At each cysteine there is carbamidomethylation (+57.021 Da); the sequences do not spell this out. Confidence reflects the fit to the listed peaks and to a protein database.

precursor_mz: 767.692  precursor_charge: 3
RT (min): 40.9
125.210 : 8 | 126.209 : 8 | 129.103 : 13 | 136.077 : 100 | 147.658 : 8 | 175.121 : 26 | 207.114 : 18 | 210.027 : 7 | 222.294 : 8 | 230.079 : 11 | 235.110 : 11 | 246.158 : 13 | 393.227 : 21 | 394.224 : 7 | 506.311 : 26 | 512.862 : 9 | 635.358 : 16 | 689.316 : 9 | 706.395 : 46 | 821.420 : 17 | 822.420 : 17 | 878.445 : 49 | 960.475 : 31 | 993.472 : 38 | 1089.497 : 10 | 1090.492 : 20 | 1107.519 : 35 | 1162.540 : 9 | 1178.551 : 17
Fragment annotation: imm Y = 136.077, y1 = 175.121, int AY-CO = 207.114, int ND = 230.079, int AY = 235.110, y2 = 246.158, y3 = 393.227, y4 = 506.311, y5 = 635.358, b6 = 689.316, y6 = 706.395, y7 = 821.420, y7 M+1 = 822.420, y8 = 878.445, b9 = 960.475, y9 = 993.472, y10-H2O = 1089.497, y10-NH3 = 1090.492, y10 = 1107.519, y11 = 1178.551
Sequences that fit:
#1 TKEENSVTAYANDGDAEIFAR | 0.98
Modified residues: none | Molecular formula: C97H149N27O38 | Intensity explained: 88% | Backbone bonds with an ion: 13 of 20 | Protein's organism: Trichoplusia ni

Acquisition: Sample from Trichoplusia ni. Experimental condition: strain: High Five cells; material: purified recombinant human UBR4/KCMF1/CALM1 complex with copurified insect proteins; extract: HisTrap affinity and size-exclusion purification. Protein cleavage by trypsin. Note that the data were acquired on Orbitrap Exploris 480 with HCD fragmentation.